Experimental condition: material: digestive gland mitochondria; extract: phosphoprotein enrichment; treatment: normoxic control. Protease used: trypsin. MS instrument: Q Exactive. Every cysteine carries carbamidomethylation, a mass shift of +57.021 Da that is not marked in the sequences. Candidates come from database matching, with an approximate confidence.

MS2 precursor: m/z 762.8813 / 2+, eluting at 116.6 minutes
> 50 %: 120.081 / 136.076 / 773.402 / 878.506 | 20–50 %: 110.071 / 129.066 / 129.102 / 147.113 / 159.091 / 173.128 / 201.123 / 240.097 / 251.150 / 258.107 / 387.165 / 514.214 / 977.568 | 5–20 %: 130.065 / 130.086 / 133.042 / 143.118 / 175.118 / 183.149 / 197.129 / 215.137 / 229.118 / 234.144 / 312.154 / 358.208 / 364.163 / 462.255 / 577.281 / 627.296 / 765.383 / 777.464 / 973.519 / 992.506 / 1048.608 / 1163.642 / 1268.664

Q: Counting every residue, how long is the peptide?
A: 13 residues.

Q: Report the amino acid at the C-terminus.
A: Lysine [K].

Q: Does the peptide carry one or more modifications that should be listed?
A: No, nothing to report.

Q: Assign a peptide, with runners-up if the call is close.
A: EQFFSIPVDSDLK (99%)

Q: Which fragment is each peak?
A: 120.081 (Imm-F), 129.102 (y1-H2O), 130.086 (y1-NH3), 147.113 (y1), 240.097 (b2-H2O), 258.107 (b2), 312.154 (PVD internal), 387.165 (b3-H2O), 462.255 (y4), 514.214 (PVDSD internal), 577.281 (y5), 627.296 (PVDSDL internal), 773.402 (y7), 973.519 (y9)

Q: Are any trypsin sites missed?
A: None were missed.

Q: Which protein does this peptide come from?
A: C-type lectin domain-containing protein (MEDL_35885, A0A8S3SVR4), residues 157 to 169.

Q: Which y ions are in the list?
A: y1, y4, y5, y7 and y9.

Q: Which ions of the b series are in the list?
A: b2.